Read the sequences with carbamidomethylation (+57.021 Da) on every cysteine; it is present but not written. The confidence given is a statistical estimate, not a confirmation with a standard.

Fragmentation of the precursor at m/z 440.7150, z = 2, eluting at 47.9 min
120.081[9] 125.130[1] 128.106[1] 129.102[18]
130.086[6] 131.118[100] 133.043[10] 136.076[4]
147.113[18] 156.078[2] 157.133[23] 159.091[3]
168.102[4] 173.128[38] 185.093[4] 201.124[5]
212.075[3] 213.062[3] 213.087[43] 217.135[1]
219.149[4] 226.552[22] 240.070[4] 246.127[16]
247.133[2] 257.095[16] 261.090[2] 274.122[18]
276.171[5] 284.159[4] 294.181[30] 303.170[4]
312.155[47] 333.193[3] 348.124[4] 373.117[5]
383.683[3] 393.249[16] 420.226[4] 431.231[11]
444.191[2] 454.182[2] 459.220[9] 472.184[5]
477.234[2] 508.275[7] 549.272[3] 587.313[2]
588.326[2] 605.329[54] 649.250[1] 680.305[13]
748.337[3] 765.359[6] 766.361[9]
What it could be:
1. SIMESWK: 0.90
Molecular formula: C39H61N9O12S
Calculated mass: 879.4160 Da
Mass error: -0.7 ppm
Bonds covered: 5 of 6
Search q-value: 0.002
Protein: Sugar ABC transporter substrate-binding protein (CBS1_06375, A0ABX5QSM0)
Residues: 118-124
Species: Fervidobacterium changbaicum
Neutral mass: 879.415 Da
Order taken from the database: S1-I2
Annotated peaks:
- 129.102: y(1)-H2O
- 130.086: y(1)-NH3
- 147.113: y(1)
- 159.091: imm(W)
- 173.128: a(2)
- 201.124: b(2)
- 333.193: y(2)
- 420.226: y(3)
- 549.272: y(4)
- 680.305: y(5)

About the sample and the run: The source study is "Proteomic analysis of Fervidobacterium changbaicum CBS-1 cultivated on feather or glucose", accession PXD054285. Species of origin: Fervidobacterium changbaicum. Conditions of this sample: strain: CBS-1; genome: CP026721. Protease used: trypsin. The measurements were made on Orbitrap Exploris 480.